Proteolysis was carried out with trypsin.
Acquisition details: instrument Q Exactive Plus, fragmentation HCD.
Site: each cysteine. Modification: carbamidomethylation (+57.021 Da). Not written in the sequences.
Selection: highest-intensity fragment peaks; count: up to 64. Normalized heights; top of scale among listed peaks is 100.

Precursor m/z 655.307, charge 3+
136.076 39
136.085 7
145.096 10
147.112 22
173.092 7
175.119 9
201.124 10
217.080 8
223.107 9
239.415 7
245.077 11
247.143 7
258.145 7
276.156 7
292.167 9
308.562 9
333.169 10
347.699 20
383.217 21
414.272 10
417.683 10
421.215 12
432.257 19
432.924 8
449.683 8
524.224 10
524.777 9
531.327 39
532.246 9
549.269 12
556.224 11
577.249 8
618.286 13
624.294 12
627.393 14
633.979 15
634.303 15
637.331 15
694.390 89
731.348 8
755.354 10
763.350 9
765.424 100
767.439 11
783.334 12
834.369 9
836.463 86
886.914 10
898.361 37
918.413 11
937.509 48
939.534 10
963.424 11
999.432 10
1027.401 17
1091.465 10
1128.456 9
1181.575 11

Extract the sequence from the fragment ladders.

Precursor record: m/z 655.307 | charge 3+ | neutral mass 1962.899 Da.

y ladder (C-terminus first), start = water + proton (19.018):
y1 147.112: +128.094 = K
y2 276.156: +129.044 = E
y3 432.257: +156.101 = R
y4 531.327: +99.070 = V
y5 694.390: +163.063 = Y
y6 765.424: +71.034 = A
y7 836.463: +71.039 = A
y8 937.509: +101.046 = T
y10 1181.575: +244.066 = possibly D + E
Remaining mass between the last y ion and MH+: 782.33 = a gap (residues unknown)

We read the b series from the N-terminus, starting from a proton (1.007):
b2 292.167: +291.160 = possibly K + Y
b3 421.215: +129.048 = E
b4 549.269: +128.054 = Q
b6 783.334: +234.065 = possibly M(+15.99) + S
b7 898.361: +115.027 = D
b8 1027.401: +129.040 = E
b9 1128.456: +101.055 = T

The steps fix {291.160}EQ{234.065}DETAAYVREK, where a mass stands for residues that they leave open.

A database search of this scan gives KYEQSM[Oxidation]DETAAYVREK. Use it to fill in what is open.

KY weighs 291.158, for the gap of 291.160.
SM[Oxidation] weighs 234.067, for the gap of 234.065.
The peptide's calculated mass is 1962.899 Da.

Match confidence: 99%
Fragment ions:
- 147.112: y_1
- 276.156: y_2
- 432.257: y_3
- 531.327: y_4
- 694.390: y_5
- 347.699: y_5++
- 765.424: y_6
- 383.217: y_6++
- 836.463: y_7
- 937.509: y_8
- 1181.575: y_10
- 918.413: y_15++
- 292.167: b_2
- 421.215: b_3
- 549.269: b_4
- 783.334: b_6
- 898.361: b_7
- 449.683: b_7++
- 1027.401: b_8
- 1128.456: b_9
- 258.145: y_2-H2O
- 524.777: y_9-H2O++
- 763.350: y_13-H2O++
- 532.246: b_4-NH3
- 618.286: b_5-H2O
- 834.369: b_7-CH4SO
- 556.224: b_9-NH3++
- 633.979: parent-CH4SO+++
- 145.096: TA-CO internal
- 173.092: TA internal
- 217.080: DE-CO internal
- 245.077: DE internal
- 136.076: imm Y